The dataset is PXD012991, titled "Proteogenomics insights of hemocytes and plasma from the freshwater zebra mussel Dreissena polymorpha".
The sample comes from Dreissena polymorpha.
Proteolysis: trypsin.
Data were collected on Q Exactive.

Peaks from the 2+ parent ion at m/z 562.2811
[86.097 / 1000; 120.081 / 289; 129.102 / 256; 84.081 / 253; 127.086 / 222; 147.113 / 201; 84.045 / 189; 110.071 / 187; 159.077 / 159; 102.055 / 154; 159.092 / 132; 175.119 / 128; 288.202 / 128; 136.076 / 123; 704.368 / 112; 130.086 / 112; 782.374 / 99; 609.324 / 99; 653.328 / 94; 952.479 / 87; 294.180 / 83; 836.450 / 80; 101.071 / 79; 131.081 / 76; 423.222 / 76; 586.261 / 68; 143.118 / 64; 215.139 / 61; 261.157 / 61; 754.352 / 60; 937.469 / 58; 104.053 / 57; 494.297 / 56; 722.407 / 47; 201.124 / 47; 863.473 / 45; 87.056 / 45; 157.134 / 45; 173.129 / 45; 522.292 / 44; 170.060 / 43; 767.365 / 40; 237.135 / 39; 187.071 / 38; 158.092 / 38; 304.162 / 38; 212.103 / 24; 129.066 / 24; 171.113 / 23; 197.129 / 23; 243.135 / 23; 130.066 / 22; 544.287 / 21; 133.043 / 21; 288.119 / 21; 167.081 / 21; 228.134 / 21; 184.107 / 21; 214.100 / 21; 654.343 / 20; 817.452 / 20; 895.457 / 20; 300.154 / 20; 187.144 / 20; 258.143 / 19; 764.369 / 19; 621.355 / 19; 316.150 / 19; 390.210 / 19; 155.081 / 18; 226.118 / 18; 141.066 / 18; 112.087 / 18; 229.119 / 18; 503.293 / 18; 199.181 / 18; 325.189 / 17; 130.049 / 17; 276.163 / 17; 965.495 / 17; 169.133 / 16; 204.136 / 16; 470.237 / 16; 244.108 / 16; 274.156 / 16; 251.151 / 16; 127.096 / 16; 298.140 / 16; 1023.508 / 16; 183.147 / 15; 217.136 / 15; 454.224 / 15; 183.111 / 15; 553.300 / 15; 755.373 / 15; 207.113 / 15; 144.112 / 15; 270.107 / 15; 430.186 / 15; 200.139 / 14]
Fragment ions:
| m/z | ion |
|---|---|
| 147.11 | y1 |
| 294.18 | y2 |
| 494.30 | y4 |
| 609.32 | y5 |
| 722.41 | y6 |
| 836.45 | y7 |
| 965.50 | y8 |
| 159.08 | b2 |
| 288.12 | b3 |
| 129.10 | y1-H2O |
| 130.09 | y1-NH3 |
| 141.07 | b2-H2O |
| 270.11 | b3-H2O |
| 131.08 | a2 |
| 298.14 | int IDS-H2O |
| 316.15 | int IDS |
| 84.05 | Imm-E-H2O |
| 84.08 | Imm-K-NH3 |
| 86.10 | Imm-L/I |
| 87.06 | Imm-N |
| 102.06 | Imm-E |
| 120.08 | Imm-F |
Interpretation: TGENIDSLFK
Confidence: 0.90
Modified residues: none | Chemical formula: C49H78N12O18 | Theoretical neutral mass: 1122.5557 Da | Precursor mass error: -7.2 ppm | Intensity explained: 50% | Protein's organism: Dreissena polymorpha